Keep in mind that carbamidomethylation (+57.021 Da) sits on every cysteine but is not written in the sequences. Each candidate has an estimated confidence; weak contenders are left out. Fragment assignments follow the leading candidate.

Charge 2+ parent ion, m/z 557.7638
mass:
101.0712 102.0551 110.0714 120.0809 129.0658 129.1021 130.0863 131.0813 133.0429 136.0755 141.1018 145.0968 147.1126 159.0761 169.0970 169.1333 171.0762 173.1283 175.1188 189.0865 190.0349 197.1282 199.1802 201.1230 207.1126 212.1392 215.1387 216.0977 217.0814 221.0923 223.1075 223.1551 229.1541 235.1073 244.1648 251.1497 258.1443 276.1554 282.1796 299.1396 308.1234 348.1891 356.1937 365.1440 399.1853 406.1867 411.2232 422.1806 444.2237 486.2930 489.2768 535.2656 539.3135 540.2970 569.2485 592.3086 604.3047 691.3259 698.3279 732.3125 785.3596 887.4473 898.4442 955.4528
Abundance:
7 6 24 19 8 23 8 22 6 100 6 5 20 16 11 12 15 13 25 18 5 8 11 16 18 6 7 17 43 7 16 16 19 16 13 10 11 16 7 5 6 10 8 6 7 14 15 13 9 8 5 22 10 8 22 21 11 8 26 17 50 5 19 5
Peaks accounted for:
| m/z | ion |
|---|---|
| 175.1188 | y1 +R |
| 422.1806 | y3 +CS |
| 535.2656 | y4 +L |
| 698.3279 | y5 +Y |
| 785.3596 | y6 +S |
| 898.4442 | y7 +L |
| 217.0814 | b2 +TD |
| 399.1853 | b4-H2O |
| 189.0865 | a2 |
| 133.0429 | Imm-C(cam) |
| 136.0755 | Imm-Y |
Likeliest peptide: TDLSYLCSR [0.99]
Modified residues: only the fixed ones
Precursor error: +0.5 ppm
Backbone bonds with an ion: 6 of 8
Taxon: Homo sapiens
Measured neutral mass: 1113.513 Da
Order taken from the database: T1-D2, C7-S8

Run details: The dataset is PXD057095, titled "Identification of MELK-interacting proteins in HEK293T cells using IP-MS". Sampled organism(s): Homo sapiens. Sample details: strain: HEK293T; material: cell lysate; extract: anti-FLAG immunoprecipitate, 3×FLAG peptide eluate; time: 48 h after transfection. The proteins had been digested by trypsin. Spectra were acquired by HCD fragmentation; the instrument was Q Exactive HF.